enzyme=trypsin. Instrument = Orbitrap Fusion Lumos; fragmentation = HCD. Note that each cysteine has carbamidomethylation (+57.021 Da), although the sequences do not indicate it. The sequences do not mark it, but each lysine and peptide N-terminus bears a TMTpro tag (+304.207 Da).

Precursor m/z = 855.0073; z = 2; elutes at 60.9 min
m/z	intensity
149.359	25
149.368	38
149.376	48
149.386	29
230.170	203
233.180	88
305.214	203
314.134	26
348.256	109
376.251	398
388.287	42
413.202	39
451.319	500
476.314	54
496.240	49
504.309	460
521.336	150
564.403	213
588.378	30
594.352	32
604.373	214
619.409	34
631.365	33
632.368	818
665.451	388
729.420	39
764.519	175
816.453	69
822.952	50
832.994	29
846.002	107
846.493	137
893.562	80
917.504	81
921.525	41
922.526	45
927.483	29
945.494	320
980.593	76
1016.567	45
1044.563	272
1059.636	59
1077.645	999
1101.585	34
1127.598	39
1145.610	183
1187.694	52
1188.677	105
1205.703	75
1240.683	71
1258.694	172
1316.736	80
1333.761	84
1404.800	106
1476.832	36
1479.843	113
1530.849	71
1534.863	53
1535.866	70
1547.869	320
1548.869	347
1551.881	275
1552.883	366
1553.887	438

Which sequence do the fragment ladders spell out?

The uncharged mass of the precursor at m/z 855.0073 (2+) is 1708.000 Da.

From the C-terminus, the y series, with water plus one proton (19.018) as its origin:
y1 451.319: +432.301 = K(+304.21)
y2 564.403: +113.084 = L/I
y3 665.451: +101.048 = T
y4 764.519: +99.068 = V
y5 893.562: +129.043 = E
y6 980.593: +87.031 = S
y7 1077.645: +97.052 = P
y8 1205.703: +128.058 = Q
y9 1333.761: +128.058 = Q
Subtract the last y ion from the whole peptide (MH+): 375.25 = A with the terminal +304.21

The b series goes from the N-terminus, and its starting value is a proton (1.007):
b1 376.251: +375.244 = A with the terminal +304.21
b2 504.309: +128.058 = Q
b3 632.368: +128.059 = Q
b4 729.420: +97.052 = P
b5 816.453: +87.033 = S
b6 945.494: +129.041 = E
b7 1044.563: +99.069 = V
b8 1145.610: +101.047 = T
b9 1258.694: +113.084 = L/I
From the last b ion up to MH+ less water: 432.30 = K(+304.21)

It matches AQQPSEVTLK, which is 1708.002 Da by calculation. Caveat: nothing in these steps tells L from I.

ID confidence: 99%
Identified fragments: intact tag = 305.214, internal-PSE = 314.134, a1 = 348.256, b1 = 376.251, internal-PSEV = 413.202, y1 = 451.319, a2 = 476.314, b2 = 504.309, y2 = 564.403, y8-H2O++ = 594.352, a3 = 604.373, b3 = 632.368, y3 = 665.451, b4 = 729.420, y4 = 764.519, b5 = 816.453, prec-H2O++ = 846.002, prec-NH3++ = 846.493, y5 = 893.562, a6 = 917.504, b6-H2O = 927.483, b6 = 945.494, y6 = 980.593, a7 = 1016.567, b7 = 1044.563, y7-H2O = 1059.636, y7 = 1077.645, b8-H2O = 1127.598, b8 = 1145.610, y8-H2O = 1187.694, y8-NH3 = 1188.677, y8 = 1205.703, b9-H2O = 1240.683, b9 = 1258.694, y9-NH3 = 1316.736, y9 = 1333.761